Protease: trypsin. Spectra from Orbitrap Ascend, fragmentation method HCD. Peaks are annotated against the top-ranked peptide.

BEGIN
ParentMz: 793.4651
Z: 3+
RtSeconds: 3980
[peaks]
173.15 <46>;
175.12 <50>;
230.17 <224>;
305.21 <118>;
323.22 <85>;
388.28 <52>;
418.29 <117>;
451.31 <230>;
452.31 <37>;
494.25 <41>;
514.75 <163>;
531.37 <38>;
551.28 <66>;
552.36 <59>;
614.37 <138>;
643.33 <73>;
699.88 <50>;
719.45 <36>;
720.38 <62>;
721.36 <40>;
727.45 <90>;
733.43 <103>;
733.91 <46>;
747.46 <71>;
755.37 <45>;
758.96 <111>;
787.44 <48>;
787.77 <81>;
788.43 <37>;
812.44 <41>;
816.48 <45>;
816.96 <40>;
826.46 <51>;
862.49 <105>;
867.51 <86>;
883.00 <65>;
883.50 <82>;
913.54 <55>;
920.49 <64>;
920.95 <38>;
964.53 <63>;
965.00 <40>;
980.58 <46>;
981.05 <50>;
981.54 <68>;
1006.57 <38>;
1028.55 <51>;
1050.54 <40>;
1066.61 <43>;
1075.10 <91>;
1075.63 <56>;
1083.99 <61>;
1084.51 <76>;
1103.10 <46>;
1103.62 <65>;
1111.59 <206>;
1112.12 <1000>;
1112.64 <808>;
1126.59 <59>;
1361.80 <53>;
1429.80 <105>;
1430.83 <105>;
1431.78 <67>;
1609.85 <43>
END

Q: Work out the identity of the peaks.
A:
- 451.31: y(1)
- 614.37: y(2)
- 727.45: y(3)
- 913.54: y(4)
- 758.96: y(7)++
- 816.48: y(8)++
- 981.05: y(11)++
- 418.29: b(1)
- 531.37: b(2)
- 747.46: b(4)
- 862.49: b(5)
- 733.43: b(8)++
- 826.46: b(9)++
- 883.00: b(10)++
- 964.53: b(11)++
- 787.44: p-H2O+++
- 787.77: p-NH3+++
- 305.21: tag ion
- 883.50: b(10)++ iso1
- 981.54: y(11)++ iso1

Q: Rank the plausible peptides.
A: [TMTpro]-LLTDDGNK[TMTpro]WLYK[TMTpro] (prob. 0.99)